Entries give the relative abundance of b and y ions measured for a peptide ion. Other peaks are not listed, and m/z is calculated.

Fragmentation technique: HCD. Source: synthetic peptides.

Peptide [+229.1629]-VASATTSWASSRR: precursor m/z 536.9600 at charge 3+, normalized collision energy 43
166.114=20 "y2++"
175.119=1000 "y1"
209.630=30 "y3++"
253.146=30 "y4++"
288.664=60 "y5++"
329.239=340 "b1"
331.220=30 "y2"
381.704=150 "y6++"
400.276=360 "b2"
418.252=40 "y3"
425.220=120 "y7++"
475.744=60 "y8++"
487.308=730 "b3"
505.284=140 "y4"
526.268=30 "y9++"
558.345=750 "b4"
561.786=40 "y10++"
576.321=230 "y5"
605.302=70 "y11++"
640.821=150 "y12++"
659.393=360 "b5"
717.881=50 "b12++"
760.440=140 "b6"
762.401=80 "y6"
847.472=140 "b7"
849.433=50 "y7"
950.480=30 "y8"

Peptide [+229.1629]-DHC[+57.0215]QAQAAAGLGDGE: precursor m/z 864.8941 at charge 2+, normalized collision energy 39
148.060=228 "y1"
205.082=190 "y2"
320.109=165 "y3"
345.197=354 "b1"
377.130=253 "y4"
482.256=354 "b2"
490.214=51 "y5"
520.743=1000 "b7++"
556.261=278 "b8++"
591.780=38 "b9++"
620.291=38 "b10++"
642.287=342 "b3"
770.345=405 "b4"
841.382=367 "b5"
969.441=392 "b6"
1040.478=190 "b7"
1111.515=152 "b8"
1182.552=51 "b9"
1239.574=51 "b10"

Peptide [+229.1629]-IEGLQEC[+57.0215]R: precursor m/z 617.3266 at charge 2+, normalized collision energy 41
175.119=650 "y1"
335.150=1000 "y2"
343.254=400 "b1"
464.192=90 "y3"
472.297=420 "b2"
529.318=910 "b3"
592.251=80 "y4"
642.402=790 "b4"
705.335=60 "y5"
762.356=670 "y6"
770.461=490 "b5"
891.399=430 "y7"
899.504=220 "b6"

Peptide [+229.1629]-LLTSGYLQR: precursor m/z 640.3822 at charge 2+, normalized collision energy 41
175.119=1000 "y1"
303.178=140 "y2"
343.254=790 "b1"
416.262=90 "y3"
456.338=420 "b2"
557.386=270 "b3"
579.325=50 "y4"
636.346=110 "y5"
644.418=250 "b4"
701.440=1000 "b5"
723.378=170 "y6"
824.426=270 "y7"
864.503=520 "b6"
937.510=410 "y8"
977.587=100 "b7"

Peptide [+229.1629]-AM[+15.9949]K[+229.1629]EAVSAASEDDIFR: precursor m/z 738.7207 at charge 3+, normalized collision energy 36
175.119=554 "y1"
301.207=193 "b1"
322.187=120 "y2"
435.271=1000 "y3"
448.243=12 "b2"
467.775=169 "b4++"
503.294=205 "b5++"
550.298=675 "y4"
552.828=181 "b6++"
596.344=145 "b7++"
631.863=145 "b8++"
665.325=181 "y5"
667.381=145 "b9++"
710.897=60 "b10++"
775.418=36 "b11++"
794.368=60 "y6"
832.932=120 "b12++"
881.400=265 "y7"
883.960=205 "y14++"
890.445=410 "b13++"
946.987=108 "b14++"
952.437=277 "y8"
957.477=36 "y15++"
1020.522=60 "b15++"
1023.474=265 "y9"
1110.506=626 "y10"
1209.575=217 "y11"
1280.612=229 "y12"
1409.654=84 "y13"

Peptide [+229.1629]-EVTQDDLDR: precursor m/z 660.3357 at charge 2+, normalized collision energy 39
175.119=1000 "y1"
290.146=60 "y2"
359.213=410 "b1"
403.230=660 "y3"
458.281=270 "b2"
518.257=400 "y4"
559.329=160 "b3"
633.284=40 "y5"
687.387=90 "b4"
761.342=20 "y6"
802.414=240 "b5"
862.390=90 "y7"
917.441=380 "b6"
961.458=110 "y8"
1030.525=40 "b7"
1145.552=140 "b8"

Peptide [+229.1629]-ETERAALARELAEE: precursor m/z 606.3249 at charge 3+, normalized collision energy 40
148.060=1000 "y1"
277.103=167 "y2"
359.213=917 "b1"
373.206=1000 "b4++"
444.243=375 "b6++"
460.260=667 "b2"
500.785=708 "b7++"
536.303=667 "b8++"
589.303=792 "b3"
614.836=625 "y11++"
678.875=125 "b10++"
679.357=167 "y12++"
729.881=417 "y13++"
746.368=125 "y6"
817.405=500 "y7"
930.489=375 "y8"
1001.526=500 "y9"
1072.563=708 "y10"

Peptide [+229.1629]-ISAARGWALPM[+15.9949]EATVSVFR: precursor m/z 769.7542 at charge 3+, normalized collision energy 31
175.119=571 "y1"
343.254=286 "b1"
364.734=286 "b5++"
521.803=286 "b8++"
576.790=571 "y10++"
578.345=1000 "b9++"
708.404=143 "y6"
764.911=286 "b12++"
779.441=286 "y7"
800.429=143 "b13++"
850.953=143 "b14++"
900.487=143 "b15++"
908.484=286 "y8"
944.003=286 "b16++"
983.004=428 "y18++"
1152.572=571 "y10"
1155.684=428 "b9"

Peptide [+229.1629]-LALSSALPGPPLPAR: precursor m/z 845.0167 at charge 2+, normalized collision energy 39
175.119=290 "y1"
246.156=10 "y2"
343.209=260 "y3"
343.254=980 "b1"
414.291=1000 "b2"
456.293=20 "y4"
527.375=440 "b3"
553.346=40 "y5"
614.407=220 "b4"
650.398=130 "y6"
701.440=260 "b5"
707.420=80 "y7"
772.477=550 "b6"
804.473=720 "y8"
885.561=500 "b7"
917.557=110 "y9"
982.613=10 "b8"
988.594=110 "y10"
1039.635=130 "b9"
1075.626=160 "y11"
1162.658=340 "y12"
1275.742=230 "y13"
1346.779=420 "y14"

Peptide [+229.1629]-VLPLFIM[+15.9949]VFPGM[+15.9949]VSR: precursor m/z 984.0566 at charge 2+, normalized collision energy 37
175.119=90 "y1"
262.151=30 "y2"
329.239=1000 "b1"
361.219=40 "y3"
442.323=970 "b2"
652.460=160 "b4"
662.329=60 "y6"
799.528=220 "b5"
809.397=30 "y7"
908.466=30 "y8"
912.612=130 "b6"
1055.501=20 "y9"
1059.647=40 "b7"
1158.716=30 "b8"
1305.784=30 "b9"
1428.738=10 "y12"
1525.791=20 "y13"

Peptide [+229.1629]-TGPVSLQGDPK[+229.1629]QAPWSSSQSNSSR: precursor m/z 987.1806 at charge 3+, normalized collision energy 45
175.119=500 "y1"
262.151=160 "y2"
331.218=810 "b1"
349.183=190 "y3"
388.239=850 "b2"
463.226=160 "y4"
485.292=170 "b3"
550.258=260 "y5"
584.361=800 "b4"
671.393=1000 "b5"
678.317=100 "y6"
765.349=200 "y7"
769.951=90 "b11++"
784.477=350 "b6"
833.980=60 "b12++"
852.381=250 "y8"
869.499=40 "b13++"
889.953=50 "y14++"
912.535=240 "b7"
938.479=250 "y15++"
939.413=350 "y9"
969.557=100 "b8"
1084.584=860 "b9"
1125.492=160 "y10"
1222.545=930 "y11"
1293.582=330 "y12"
1421.640=110 "y13"